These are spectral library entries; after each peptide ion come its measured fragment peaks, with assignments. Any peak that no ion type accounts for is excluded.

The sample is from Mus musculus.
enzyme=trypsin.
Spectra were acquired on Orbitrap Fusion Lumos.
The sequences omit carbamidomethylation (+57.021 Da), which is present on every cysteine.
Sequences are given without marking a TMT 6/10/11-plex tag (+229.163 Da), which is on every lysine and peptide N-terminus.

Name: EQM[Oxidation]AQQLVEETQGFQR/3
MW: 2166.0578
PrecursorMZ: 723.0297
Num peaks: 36
120.081 15 imm F
158.093 10 y1-NH3
175.119 50 y1
200.103 21 int AQ
201.124 10 int VE-CO
229.119 12 int VE
230.114 12 int TQ
230.171 41 whole tag
257.125 11 int QQ
286.151 23 y2-NH3
303.178 15 y2
331.219 12 a1
359.214 27 b1
450.246 9 y3
459.277 20 a2
487.272 100 b2
507.268 41 y4
570.309 31 b3-CH4SO
618.300 10 y5-NH3
634.308 94 b3
641.347 20 b4-CH4SO
677.350 15 a4
705.345 66 b4
736.375 34 y6
769.406 28 b5-CH4SO
805.409 8 a5
833.403 43 b5
865.417 38 y7
897.464 29 b6-CH4SO
933.466 8 a6
961.462 37 b6
976.449 13 y8-H2O
994.459 63 y8
1010.547 9 b7-CH4SO
1093.528 43 y9
1206.610 16 y10
Probability correct: 0.99

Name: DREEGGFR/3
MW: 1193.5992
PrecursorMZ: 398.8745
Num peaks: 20
120.081 100 imm F
158.093 54 y1-NH3
175.119 76 y1
230.170 53 whole tag
251.153 11 b2 2+
305.161 13 y2-NH3
345.197 28 b1
362.183 10 y3-NH3
379.209 11 y3
380.196 10 b4 2+
408.706 10 b5 2+
419.203 10 y4-NH3
425.712 15 y7 2+
436.230 47 y4
437.217 14 b6 2+
484.272 19 b2-NH3
547.263 12 y5-H2O
565.273 16 y5
613.314 18 b3-NH3
694.315 14 y6
Probability correct: 0.99

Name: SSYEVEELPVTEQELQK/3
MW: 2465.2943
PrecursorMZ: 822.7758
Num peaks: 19
169.134 41 int PV-CO
197.129 49 int PV
203.103 14 int TE-CO
230.171 66 whole tag
231.098 13 int TE
376.277 58 y1
404.235 14 b2
504.335 35 y2
567.299 16 b3
617.419 32 y3
668.344 16 a4
696.341 95 b4
746.462 19 y4
795.410 56 b5
924.452 59 b6
1025.501 18 a7
1053.494 100 b7
1104.611 13 y7
1166.582 32 b8
Probability correct: 0.99

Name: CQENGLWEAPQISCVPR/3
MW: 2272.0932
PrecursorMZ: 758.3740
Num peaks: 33
159.092 100 imm W
175.119 12 y1
198.124 9 int PQ-CO
226.119 48 int PQ
230.171 50 whole tag
255.146 21 y2-NH3
272.172 27 y2
288.135 5 int WE-CO
316.130 11 int WE
339.204 12 int PQI
362.207 6 a1
371.241 6 y3
390.202 15 b1
478.754 5 y8 2+
518.261 17 b2
531.272 7 y4
618.304 35 y5
647.304 20 b3
731.389 32 y6
761.347 27 b4
790.373 10 a5
818.369 93 b5
842.421 10 y7-NH3
859.447 16 y7
903.458 43 a6
914.427 7 b6-NH3
931.453 74 b6
956.500 82 y8
1027.537 20 y9
1089.533 6 a7
1117.525 11 b7
1156.579 10 y10
1246.575 7 b8
Probability correct: 0.99

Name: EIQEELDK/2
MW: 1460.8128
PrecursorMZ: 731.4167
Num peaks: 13
230.171 100 whole tag
331.219 11 a1
359.214 40 b1
376.276 60 y1
444.303 8 a2
472.299 17 b2
491.305 6 y2
600.356 19 b3
729.402 25 b4
733.429 10 y4
862.473 8 y5
971.533 6 b6
1086.554 13 b7
Probability correct: 0.85
Next best: EIQELEDK | 0.15